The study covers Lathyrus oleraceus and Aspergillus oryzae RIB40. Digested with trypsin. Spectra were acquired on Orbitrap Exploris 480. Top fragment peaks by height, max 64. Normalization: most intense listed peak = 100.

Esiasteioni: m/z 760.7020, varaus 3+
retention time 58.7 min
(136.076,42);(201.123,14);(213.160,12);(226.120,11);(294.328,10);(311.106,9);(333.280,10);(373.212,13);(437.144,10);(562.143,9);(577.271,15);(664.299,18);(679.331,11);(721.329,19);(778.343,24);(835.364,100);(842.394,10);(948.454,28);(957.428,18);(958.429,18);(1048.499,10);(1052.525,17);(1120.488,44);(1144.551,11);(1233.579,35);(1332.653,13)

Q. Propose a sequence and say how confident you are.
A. PVEPQQYDYIVLGGGSGGSGSGR (high)

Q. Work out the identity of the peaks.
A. 136.076 is imm(Y), 213.160 is int(IV), 226.120 is int(PQ), 577.271 is y7, 664.299 is y8, 679.331 is b6, 721.329 is y9, 778.343 is y10, 835.364 is y11, 842.394 is b7, 948.454 is y12, 957.428 is b8, 958.429 is b8 13C, 1120.488 is b9, 1233.579 is b10, 1332.653 is b11

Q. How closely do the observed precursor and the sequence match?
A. The calculated m/z equals 760.7012; accordingly, the error equals +1.0 ppm.

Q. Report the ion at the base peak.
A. The m/z 835.364 peak is y11, meaning the last 11 residues (GGGSGGSGSGR), charge 1+.

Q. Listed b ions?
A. b6, b7, b8, b9, b10 and b11.